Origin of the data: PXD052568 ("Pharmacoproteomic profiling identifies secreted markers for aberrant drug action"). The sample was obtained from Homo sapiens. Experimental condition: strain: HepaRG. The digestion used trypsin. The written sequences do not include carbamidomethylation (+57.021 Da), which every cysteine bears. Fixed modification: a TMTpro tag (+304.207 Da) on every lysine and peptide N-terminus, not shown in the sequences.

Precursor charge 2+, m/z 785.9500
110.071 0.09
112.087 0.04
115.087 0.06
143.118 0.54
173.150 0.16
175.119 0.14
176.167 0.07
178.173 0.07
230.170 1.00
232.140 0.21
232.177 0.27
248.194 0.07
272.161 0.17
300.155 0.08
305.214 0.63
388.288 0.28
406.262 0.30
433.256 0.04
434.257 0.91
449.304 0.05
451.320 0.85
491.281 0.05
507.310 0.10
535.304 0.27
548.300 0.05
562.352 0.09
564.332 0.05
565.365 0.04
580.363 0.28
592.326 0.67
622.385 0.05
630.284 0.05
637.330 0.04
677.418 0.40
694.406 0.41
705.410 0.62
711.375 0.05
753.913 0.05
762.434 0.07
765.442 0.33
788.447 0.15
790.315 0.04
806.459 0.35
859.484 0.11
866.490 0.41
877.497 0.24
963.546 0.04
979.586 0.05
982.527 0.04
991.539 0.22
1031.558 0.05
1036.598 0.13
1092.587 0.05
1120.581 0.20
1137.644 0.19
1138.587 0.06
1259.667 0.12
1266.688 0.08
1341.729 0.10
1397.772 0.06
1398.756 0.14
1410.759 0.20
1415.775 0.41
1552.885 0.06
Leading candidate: ETGITANEK, probability 0.99
Modified residues: only the fixed ones
Chemical formula: C55[13C]14H117N13[15N]4O23
Calculated mass: 1569.8859 Da
Matched intensity: 62%
Source protein: N(6)-adenosine-methyltransferase non-catalytic subunit METTL14 (METTL14, Q9HCE5)
Location: 201-209
Taxon: Homo sapiens
Fragment annotation: 272.161 = TGI internal | 305.214 = intact tag | 406.262 = a1 | 434.257 = b1 | 451.320 = y1 | 507.310 = a2 | 535.304 = b2 | 562.352 = y2-H2O | 564.332 = a3 | 580.363 = y2 | 592.326 = b3 | 677.418 = a4 | 694.406 = y3 | 705.410 = b4 | 765.442 = y4 | 788.447 = b5-H2O | 806.459 = b5 | 859.484 = b6-H2O | 866.490 = y5 | 877.497 = b6 | 963.546 = a7 | 991.539 = b7 | 1036.598 = y7 | 1092.587 = a8 | 1120.581 = b8 | 1137.644 = y8